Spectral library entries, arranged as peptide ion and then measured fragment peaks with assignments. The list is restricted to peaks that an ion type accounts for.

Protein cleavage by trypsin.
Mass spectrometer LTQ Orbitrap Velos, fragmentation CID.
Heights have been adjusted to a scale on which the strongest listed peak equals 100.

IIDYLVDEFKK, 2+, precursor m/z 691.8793
1156.587;100.0 (y_9)
578.797;93.7 (y_9++)
765.413;82.8 (y_6)
551.318;62.8 (y_4)
878.496;51.6 (y_7)
666.343;49.0 (y_5)
505.265;41.3 (b_4)
1041.561;38.5 (y_8)
635.338;34.3 (y_10++)
342.202;30.7 (b_3)
832.444;28.5 (b_7)
618.349;23.9 (b_5)
477.269;19.9 (a_4)
521.283;16.5 (y_8++)
392.180;15.5 (int. IDY)
717.417;14.7 (b_6)
1108.554;13.7 (b_9)
422.275;13.5 (y_3)
961.487;8.8 (b_8)
227.175;7.5 (b_2)
199.180;7.0 (a_2)
590.355;6.4 (a_5)
533.308;5.8 (y_4-H2O)
747.402;5.4 (y_6-H2O)
1138.577;5.1 (y_9-H2O)
491.249;5.0 (int. DYLV)
ID confidence: confident, 99%

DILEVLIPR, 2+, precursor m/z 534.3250
385.255;100.0 (y_3)
683.396;84.9 (b_6)
272.171;75.2 (y_2)
796.479;63.4 (b_7)
498.339;37.1 (y_4)
570.312;31.4 (b_5)
597.406;21.6 (y_5)
839.532;20.8 (y_7)
471.243;20.4 (b_4)
420.270;17.6 (y_7++)
726.449;16.2 (y_6)
201.123;12.9 (a_2)
342.202;10.3 (b_3)
229.117;7.5 (b_2)
175.119;2.4 (y_1)
655.404;2.0 (a_6)
665.382;1.9 (b_6-H2O)
552.300;1.7 (b_5-H2O)
243.134;1.7 (int. LE)
768.488;1.2 (a_7)
254.162;1.2 (y_2-H2O)
ID confidence: confident, 99%

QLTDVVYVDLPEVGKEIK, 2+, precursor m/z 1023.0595
899.517;100.0 (y_8)
1389.759;87.9 (y_12)
1127.632;87.0 (y_10)
639.335;58.9 (b_6-NH3)
540.265;55.6 (b_5-NH3)
1226.696;47.9 (y_11)
802.389;42.1 (b_7-NH3)
1489.827;38.3 (y_13 isotope)
794.451;36.3 (y_14++)
1488.826;35.2 (y_13)
901.462;32.4 (b_8-NH3)
994.599;30.7 (y_9-H2O)
673.423;26.5 (y_6)
441.195;23.4 (b_4-NH3)
1012.603;21.7 (y_9)
574.356;19.5 (y_5)
638.351;18.1 (b_6-H2O)
ID confidence: confident, 99%

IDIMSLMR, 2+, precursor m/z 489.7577
750.398;100.0 (y_6)
637.315;82.6 (y_5)
506.274;81.7 (y_4)
229.118;48.8 (b_2)
342.201;38.2 (b_3)
473.242;24.2 (b_4)
375.702;22.3 (y_6++)
306.159;17.8 (y_2)
419.242;17.2 (y_3)
865.424;15.5 (y_7)
201.123;13.4 (a_2)
455.231;9.6 (b_4-H2O)
560.273;7.9 (b_5)
445.246;7.8 (a_4)
673.357;7.5 (b_6)
175.119;5.7 (y_1)
804.397;5.4 (b_7)
542.263;5.3 (b_5-H2O)
366.697;5.1 (y_6-H2O++)
314.207;4.7 (a_3)
655.347;3.7 (b_6-H2O)
360.158;3.3 (int. DIM)
732.387;2.8 (y_6-H2O)
245.131;1.8 (int. IM)
786.389;1.6 (b_7-H2O)
619.304;1.5 (y_5-H2O)
217.137;1.4 (int. IM-CO)
ID confidence: confident, 99%